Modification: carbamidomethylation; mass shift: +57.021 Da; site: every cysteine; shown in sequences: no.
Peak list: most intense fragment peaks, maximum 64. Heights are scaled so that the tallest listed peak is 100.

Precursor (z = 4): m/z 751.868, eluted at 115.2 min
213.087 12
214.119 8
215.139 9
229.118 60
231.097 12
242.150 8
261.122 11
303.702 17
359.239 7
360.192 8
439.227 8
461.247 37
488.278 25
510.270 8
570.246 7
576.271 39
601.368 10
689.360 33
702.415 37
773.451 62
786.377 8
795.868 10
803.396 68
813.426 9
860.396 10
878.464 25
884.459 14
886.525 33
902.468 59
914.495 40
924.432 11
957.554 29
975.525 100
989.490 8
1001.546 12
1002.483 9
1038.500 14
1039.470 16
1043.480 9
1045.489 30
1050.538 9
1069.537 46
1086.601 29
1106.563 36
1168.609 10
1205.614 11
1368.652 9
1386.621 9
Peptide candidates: {"DLETEISKLQQESGYPYVVNIDTANR with a sodium ion in place of a proton (+21.982 Da); the site is not settled": "40%"}
Observed mass: 3003.443 Da
Annotated peaks: y7+ = 803.396, b2+ = 229.118, y8+ = 902.468, y5+ = 576.271, y4+ = 461.247, y6+ = 689.360, y8-H2O+ = 884.459, y9+ = 1001.546, y16++ = 924.432, y15++ = 860.396, b17++ = 1002.483, b18-NH3++ = 1043.480, y3+ = 360.192, y7-NH3+ = 786.377, b5-H2O+ = 570.246

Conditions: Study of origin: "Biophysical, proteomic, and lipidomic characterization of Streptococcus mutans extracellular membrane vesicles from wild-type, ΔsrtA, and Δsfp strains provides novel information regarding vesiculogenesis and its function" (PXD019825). Sample species: Streptococcus mutans serotype C. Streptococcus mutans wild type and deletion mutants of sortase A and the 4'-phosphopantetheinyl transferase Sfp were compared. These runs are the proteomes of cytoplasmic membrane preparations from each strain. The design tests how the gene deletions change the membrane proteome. Conditions of this sample: material: cytoplasmic membrane; medium: Terleckyj defined medium; genotype: srtA deletion. Cleavage enzyme: trypsin. Analysis was carried out on Q Exactive HF.